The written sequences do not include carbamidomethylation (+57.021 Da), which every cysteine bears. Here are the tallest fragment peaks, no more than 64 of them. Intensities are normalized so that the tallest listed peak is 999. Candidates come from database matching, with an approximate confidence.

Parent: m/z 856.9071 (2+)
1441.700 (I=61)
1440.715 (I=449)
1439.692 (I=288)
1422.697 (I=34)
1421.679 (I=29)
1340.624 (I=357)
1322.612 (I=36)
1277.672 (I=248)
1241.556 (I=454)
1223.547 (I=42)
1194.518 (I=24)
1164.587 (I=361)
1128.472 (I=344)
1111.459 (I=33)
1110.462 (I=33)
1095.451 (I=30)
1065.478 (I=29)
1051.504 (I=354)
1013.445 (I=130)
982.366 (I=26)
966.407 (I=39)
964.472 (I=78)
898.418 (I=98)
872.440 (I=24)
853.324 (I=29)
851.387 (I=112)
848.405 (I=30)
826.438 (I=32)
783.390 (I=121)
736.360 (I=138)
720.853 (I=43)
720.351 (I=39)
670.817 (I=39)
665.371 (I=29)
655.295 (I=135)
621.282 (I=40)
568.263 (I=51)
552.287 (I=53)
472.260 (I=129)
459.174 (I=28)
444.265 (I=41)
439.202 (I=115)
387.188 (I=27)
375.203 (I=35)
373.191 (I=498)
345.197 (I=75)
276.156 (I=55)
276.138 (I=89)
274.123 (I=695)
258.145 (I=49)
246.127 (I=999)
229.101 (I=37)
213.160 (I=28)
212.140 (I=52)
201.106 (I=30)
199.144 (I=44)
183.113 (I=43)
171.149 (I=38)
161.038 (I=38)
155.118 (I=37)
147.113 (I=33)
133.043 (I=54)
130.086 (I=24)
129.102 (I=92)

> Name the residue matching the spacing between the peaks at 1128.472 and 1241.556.
The observed gap, 113.084, agrees with the residue mass of leucine or isoleucine (L/I), 113.084.

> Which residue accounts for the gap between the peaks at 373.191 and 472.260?
Peak-to-peak difference 99.069; matches valine (V), residue mass 99.068.

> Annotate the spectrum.
147.11 is y1+, 276.16 is y2+, 568.26 is y4+, 655.30 is y5+, 783.39 is y6+, 898.42 is y7+, 1013.45 is y8+, 1128.47 is y9+, 1241.56 is y10+, 621.28 is y10++, 1340.62 is y11+, 670.82 is y11++, 1439.69 is y12+, 720.35 is y12++, 274.12 is b2+, 373.19 is b3+, 472.26 is b4+, 129.10 is y1-H2O+, 130.09 is y1-NH3+, 258.15 is y2-H2O+, 387.19 is y3-H2O+, 1110.46 is y9-H2O+, 1223.55 is y10-H2O+, 1322.61 is y11-H2O+, 1421.68 is y12-H2O+, 133.04 is a1+, 246.13 is a2+, 345.20 is a3+, 444.27 is a4+, 171.15 is int(VV-CO), 199.14 is int(VV), 213.16 is int(IV), 459.17 is int(IDDD), 720.85 is y12++ iso1, 1111.46 is y9-H2O+ iso1, 1422.70 is y12-H2O+ iso1, 1440.72 is y12+ iso1, 1441.70 is y12+ iso2

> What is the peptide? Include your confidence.
CIVVIDDDKSYEEK
Confidence in the match: 0.99
Runners-up: none close

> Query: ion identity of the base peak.
m/z 246.127 is a2+: the first 2 residues (CI), charge 1+, minus CO.

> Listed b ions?
b2, b3 and b4.

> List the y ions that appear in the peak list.
y1, y2, y4, y5, y6, y7, y8, y9, y10, y11 and y12.

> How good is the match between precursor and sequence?
Calculated m/z 856.9060 implies an error of +1.3 ppm.